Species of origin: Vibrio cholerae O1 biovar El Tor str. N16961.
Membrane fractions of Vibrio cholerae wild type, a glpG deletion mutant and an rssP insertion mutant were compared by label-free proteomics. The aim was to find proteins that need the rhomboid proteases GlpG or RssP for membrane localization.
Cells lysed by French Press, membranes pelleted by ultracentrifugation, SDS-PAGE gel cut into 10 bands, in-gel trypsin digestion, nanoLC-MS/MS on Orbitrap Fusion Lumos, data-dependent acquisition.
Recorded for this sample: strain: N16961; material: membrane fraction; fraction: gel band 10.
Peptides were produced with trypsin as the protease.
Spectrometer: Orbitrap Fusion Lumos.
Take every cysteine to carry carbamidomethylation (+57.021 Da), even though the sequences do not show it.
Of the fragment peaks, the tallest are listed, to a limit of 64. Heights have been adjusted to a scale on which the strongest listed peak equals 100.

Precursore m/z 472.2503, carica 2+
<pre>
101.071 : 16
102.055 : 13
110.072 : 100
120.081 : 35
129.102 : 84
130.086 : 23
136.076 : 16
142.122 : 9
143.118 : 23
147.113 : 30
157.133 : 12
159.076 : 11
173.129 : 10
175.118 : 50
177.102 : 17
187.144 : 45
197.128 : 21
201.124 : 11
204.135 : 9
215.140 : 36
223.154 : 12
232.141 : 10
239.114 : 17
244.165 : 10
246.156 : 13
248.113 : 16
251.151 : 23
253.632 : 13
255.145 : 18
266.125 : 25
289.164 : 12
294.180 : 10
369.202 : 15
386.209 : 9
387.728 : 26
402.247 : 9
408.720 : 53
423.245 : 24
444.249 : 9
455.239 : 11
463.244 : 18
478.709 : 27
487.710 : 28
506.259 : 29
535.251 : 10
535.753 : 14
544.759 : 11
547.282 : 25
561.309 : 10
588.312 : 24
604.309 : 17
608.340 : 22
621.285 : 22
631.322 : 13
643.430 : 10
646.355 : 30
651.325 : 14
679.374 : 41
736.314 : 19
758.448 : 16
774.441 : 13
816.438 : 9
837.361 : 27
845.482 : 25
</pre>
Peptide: QNIDAINR [strong]
Modifications: none | Chemical formula: C38H66N14O14 | Backbone bonds with an ion: 4 of 7 | Protein match: RfbG protein (VC_0245, Q9KVA4)
Peak identities: a1 at 101.07; y1 at 175.12; y2 at 289.16; y3 at 402.25; parent-H2O^2 at 463.24; y5 at 588.31